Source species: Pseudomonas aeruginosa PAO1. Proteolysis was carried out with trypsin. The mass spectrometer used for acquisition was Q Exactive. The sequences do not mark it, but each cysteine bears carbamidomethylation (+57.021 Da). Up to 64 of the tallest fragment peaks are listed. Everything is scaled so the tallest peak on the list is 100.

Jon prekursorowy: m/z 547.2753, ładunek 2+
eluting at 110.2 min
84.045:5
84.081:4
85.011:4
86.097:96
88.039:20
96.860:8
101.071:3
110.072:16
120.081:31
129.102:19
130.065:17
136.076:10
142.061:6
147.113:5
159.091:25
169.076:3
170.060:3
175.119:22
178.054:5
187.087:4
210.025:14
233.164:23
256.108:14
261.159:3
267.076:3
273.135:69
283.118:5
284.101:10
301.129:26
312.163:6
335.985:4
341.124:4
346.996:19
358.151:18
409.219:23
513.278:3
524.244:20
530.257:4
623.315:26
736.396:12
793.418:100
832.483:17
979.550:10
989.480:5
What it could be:
- NWGLVDSFR | very strong, 99%
Mods: none; Molecular formula: C50H72N14O14; Matched intensity: 69%; Cleavages seen: 6 of 8; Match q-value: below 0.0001; Protein: Exodeoxyribonuclease III (xthA, Q9I0T9); Protein's organism: Pseudomonas aeruginosa; Observed mass: 1092.536 Da
Labelled peaks:
ion	m/z
y7	793.418
imm L/I	86.097
a2	273.135
imm F	120.081
b2	301.129
y5	623.315
imm W	159.091
y3	409.219
y1	175.119
imm D	88.039
y4	524.244
b3	358.151
y6	736.396
b2-NH3	284.101
y5 2+	312.163
b2-H2O	283.118
b3-NH3	341.124